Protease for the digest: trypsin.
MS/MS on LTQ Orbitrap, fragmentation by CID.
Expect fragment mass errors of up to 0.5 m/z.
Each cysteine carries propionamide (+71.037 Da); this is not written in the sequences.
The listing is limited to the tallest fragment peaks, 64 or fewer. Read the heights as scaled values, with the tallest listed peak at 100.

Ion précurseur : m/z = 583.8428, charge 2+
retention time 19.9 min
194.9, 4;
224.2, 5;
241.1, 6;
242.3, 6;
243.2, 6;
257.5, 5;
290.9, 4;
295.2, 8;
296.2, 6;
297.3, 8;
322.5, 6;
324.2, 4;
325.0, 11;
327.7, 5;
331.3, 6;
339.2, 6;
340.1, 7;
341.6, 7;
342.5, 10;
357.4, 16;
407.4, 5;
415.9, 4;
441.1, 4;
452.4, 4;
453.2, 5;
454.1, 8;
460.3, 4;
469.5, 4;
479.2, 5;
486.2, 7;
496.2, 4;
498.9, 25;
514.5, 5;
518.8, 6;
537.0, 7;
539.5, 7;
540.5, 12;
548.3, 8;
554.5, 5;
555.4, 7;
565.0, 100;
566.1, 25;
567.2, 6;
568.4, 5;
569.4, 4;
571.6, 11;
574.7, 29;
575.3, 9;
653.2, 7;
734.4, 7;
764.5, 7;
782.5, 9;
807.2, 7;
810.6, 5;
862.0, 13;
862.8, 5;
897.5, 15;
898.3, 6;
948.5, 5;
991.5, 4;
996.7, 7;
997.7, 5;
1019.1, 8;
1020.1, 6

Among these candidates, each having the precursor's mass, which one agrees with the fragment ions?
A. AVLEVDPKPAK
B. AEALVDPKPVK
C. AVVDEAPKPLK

It is C, AVVDEAPKPLK.

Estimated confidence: high, 99%
Annotated peaks: 339.2 -> y3-H2O; 340.1 -> y3-NH3; 357.4 -> y3; 496.2 -> b5-H2O; 498.9 -> y9 2+; 548.3 -> y10 2+; 574.7 -> precursor-H2O 2+; 764.5 -> y7-H2O; 782.5 -> y7; 897.5 -> y8; 898.3 -> y8 13C; 996.7 -> y9; 997.7 -> y9 13C